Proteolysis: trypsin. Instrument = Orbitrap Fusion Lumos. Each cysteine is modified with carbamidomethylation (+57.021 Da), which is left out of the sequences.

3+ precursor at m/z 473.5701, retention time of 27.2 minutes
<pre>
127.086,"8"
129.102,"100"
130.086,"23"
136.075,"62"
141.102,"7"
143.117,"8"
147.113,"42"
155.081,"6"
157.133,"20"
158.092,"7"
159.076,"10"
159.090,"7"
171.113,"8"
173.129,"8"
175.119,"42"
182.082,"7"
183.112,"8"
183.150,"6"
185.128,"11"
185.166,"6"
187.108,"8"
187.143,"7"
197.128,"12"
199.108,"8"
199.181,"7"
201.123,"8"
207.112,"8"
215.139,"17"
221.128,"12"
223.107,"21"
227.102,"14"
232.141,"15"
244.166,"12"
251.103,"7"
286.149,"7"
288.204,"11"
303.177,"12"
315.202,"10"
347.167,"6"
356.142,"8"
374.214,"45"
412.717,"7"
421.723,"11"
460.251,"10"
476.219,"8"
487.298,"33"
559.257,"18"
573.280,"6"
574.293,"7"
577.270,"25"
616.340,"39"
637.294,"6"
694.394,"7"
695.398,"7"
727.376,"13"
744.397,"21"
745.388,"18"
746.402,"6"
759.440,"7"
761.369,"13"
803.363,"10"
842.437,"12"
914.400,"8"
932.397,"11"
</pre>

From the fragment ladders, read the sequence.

Taking the precursor at m/z 473.5701 with its charge of 3+, we get a neutral mass of 1417.688 Da.

y series from the C-terminal end, starting value H2O + H+ (19.018):
y1 175.119: +156.101 = R
y2 303.177: +128.058 = Q
y3 374.214: +71.037 = A
y4 487.298: +113.084 = L/I
y5 616.340: +129.042 = E
y6 745.388: +129.048 = E
y7 842.437: +97.049 = P
Difference between MH+ and the last y ion: 576.26 = residues not identified by this step

The b-ion series, read from the N-terminus, with a start of 1.007 (one proton):
b? 476.219: +475.212 = residues not identified by this step
b? 577.270: +101.051 = T
b? 803.363: +226.093 = a gap that could be E + P
b? 932.397: +129.034 = E

These singly charged ions give only part of the sequence: [475.212 Da]TPEELAQR. Read L as L or I.

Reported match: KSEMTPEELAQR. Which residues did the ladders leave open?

- KSEM: calculated 475.210, observed 475.212
Peptide mass: 1417.687 Da (calculated).

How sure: 99%
Assigned peaks: 158.092 (y(1)-NH3), 175.119 (y(1)), 199.108 (b(2)-NH3), 286.149 (y(2)-NH3), 303.177 (y(2)), 374.214 (y(3)), 412.717 (y(7)-H2O^2+), 421.723 (y(7)^2+), 476.219 (b(4)), 487.298 (y(4)), 559.257 (b(5)-H2O), 577.270 (b(5)), 616.340 (y(5)), 637.294 (y(11)-NH3^2+), 727.376 (y(6)-H2O), 745.388 (y(6)), 803.363 (b(7)), 842.437 (y(7)), 914.400 (b(8)-H2O), 932.397 (b(8))